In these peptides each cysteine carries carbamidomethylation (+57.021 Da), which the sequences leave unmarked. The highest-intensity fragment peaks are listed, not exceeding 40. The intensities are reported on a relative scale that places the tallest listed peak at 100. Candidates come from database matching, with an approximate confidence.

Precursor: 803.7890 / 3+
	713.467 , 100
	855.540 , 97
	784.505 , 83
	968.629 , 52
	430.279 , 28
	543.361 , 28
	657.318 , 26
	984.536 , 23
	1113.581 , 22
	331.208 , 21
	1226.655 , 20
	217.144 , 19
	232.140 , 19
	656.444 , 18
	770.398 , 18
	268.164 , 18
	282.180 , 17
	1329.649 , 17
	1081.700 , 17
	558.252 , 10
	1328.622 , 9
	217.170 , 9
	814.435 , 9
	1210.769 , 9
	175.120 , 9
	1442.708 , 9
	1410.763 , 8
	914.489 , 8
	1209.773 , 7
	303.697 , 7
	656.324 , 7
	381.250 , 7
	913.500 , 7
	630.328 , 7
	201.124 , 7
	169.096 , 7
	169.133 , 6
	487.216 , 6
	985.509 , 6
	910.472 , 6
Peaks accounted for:
- y1 +R, 175.12
- y2 +G, 232.14
- y3 +V, 331.21
- y4 +V, 430.28
- y5 +L, 543.36
- y6 +L, 656.44
- y7 +G, 713.47
- y8 +A, 784.51
- y9 +A, 855.54
- y10 +L, 968.63
- y11 +L, 1081.70
- y13 +GA, 1209.77
- b5, 487.22
- b6 +A, 558.25
- b7 +V, 657.32
- b8 +L, 770.40
- b11 +SAG, 985.51
- b15, 1328.62
- b10-H2O, 910.47
- int LS, 201.12
- y13 M+1, 1210.77
Leading candidate: DGKADAVLSAGNTGALLAAGLLVVGR
Match probability: 0.99
Modified residues: none
Theoretical neutral mass: 2408.3387 Da
Matched intensity: 72%
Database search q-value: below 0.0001
Source protein: Phosphate acyltransferase (plsX, Q8DWL9)
Position in protein: 89-114

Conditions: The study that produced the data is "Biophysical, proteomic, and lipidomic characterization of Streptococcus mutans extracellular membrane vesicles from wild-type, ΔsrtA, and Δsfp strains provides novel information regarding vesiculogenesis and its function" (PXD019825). Sample source (organism): Streptococcus mutans serotype C. The proteins had been digested by trypsin. Acquisition was done on Q Exactive HF.